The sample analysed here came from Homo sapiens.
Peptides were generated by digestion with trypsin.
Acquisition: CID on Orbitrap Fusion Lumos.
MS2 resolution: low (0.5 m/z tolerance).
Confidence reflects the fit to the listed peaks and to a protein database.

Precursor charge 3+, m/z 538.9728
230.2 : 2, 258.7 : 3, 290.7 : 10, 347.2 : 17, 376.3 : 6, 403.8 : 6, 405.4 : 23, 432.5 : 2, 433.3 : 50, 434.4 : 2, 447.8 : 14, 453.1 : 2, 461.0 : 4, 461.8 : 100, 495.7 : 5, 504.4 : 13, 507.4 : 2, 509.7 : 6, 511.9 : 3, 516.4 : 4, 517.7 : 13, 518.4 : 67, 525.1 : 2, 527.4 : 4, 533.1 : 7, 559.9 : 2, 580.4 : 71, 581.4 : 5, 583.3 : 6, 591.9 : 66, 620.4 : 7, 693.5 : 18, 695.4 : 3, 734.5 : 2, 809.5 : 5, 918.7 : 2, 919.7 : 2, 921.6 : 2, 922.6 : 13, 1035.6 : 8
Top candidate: [TMT6plex]-HQAENLLM[Oxidation]GK[TMT6plex], secure
Elemental formula: C64[13C]8H121N17[15N]2O20S
Theoretical neutral mass: 1613.8965 Da
Cleavages seen: 6 of 9
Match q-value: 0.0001
Protein match: GRB2-related adapter protein 2 (GRAP2, O75791)
Protein positions: 66-75
Species: Homo sapiens
Precursor neutral mass: 1613.897 Da
Order taken from the database: H1-E4
Assigned peaks:
m/z 290.7: y3^2
m/z 347.2: y4^2
m/z 376.3: y1
m/z 403.8: y5^2
m/z 405.4: b5^2
m/z 433.3: y2
m/z 434.4: y2 13C
m/z 461.0: y6^2
m/z 461.8: b6^2
m/z 516.4: y7-H2O^2
m/z 518.4: b7^2
m/z 533.1: precursor-H2O^3
m/z 580.4: y3
m/z 581.4: y3 13C
m/z 591.9: b8^2
m/z 620.4: b9^2
m/z 693.5: y4
m/z 695.4: b4
m/z 809.5: b5
m/z 922.6: b6
m/z 1035.6: b7